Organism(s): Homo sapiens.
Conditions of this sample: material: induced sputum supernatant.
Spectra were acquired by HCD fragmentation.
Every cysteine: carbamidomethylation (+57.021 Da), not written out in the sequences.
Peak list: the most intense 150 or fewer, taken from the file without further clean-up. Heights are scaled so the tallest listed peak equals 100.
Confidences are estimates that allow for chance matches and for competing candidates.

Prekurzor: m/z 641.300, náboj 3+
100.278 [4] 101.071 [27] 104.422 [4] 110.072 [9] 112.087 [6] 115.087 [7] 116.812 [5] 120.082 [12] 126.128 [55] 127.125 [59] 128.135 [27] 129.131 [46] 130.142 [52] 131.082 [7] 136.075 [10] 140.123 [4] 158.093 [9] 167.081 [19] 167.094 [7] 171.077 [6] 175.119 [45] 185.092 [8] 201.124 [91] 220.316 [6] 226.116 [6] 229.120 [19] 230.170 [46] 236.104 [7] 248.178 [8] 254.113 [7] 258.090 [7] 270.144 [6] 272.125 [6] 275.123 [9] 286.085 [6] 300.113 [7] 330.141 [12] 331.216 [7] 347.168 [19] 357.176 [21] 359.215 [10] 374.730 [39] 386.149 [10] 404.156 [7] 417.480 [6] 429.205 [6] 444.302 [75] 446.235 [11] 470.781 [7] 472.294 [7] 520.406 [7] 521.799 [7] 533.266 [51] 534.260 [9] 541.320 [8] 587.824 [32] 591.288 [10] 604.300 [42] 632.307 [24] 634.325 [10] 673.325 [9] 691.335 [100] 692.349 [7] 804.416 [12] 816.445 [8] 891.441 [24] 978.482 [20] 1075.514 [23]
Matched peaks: imm Q at 101.071, imm R-NH3 at 112.087, y1-NH3 at 158.093, y1 at 175.119, b2-H2O at 254.113, b2 at 272.125, y3-NH3 at 330.141, y3 at 347.168, y4-NH3 at 429.205, y4 at 446.235, y5 at 533.266, y6 at 604.300, y7-H2O at 673.325, y7 at 691.335, y8 at 804.416, y9 at 891.441, y10 at 978.482, y11 at 1075.514
Top candidate: (+43.01)-DIQMTQSPSSLSASVGDR
Assignment confidence: confident
Modifications: carbamylation on the N-terminus; Chemical formula: C76H128N24O32S; Theoretical neutral mass: 1920.8847 Da; Residues whose order the peaks leave open: D1-I2, Q3-S7, G16-D17